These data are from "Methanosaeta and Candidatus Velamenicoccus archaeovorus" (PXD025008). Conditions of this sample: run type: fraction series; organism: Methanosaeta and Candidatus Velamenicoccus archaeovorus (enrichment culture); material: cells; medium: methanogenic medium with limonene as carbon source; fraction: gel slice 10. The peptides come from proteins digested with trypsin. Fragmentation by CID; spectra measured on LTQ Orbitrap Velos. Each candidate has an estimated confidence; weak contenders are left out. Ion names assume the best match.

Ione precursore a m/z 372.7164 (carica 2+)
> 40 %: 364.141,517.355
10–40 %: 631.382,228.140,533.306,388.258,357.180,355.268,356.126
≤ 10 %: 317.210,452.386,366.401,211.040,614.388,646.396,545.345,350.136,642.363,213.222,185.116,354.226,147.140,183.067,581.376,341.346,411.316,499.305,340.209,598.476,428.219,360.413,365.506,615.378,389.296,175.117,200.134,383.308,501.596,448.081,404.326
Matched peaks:
  228.140 b2+
  357.180 b3+
  388.258 y4+
  428.219 b4+
Candidates, best first: {"LNEAGLK": "fairly confident, 90%", "INEAGLK": "doubtful, 5%"}
The sequence fits with Ile and with Leu.
PTMs: none | Precursor error: +0.7 ppm | Cleavages seen: 3 of 6 | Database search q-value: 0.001 | Observed mass: 743.418 Da | Residues whose order the peaks leave open: L1-N2, G5-K7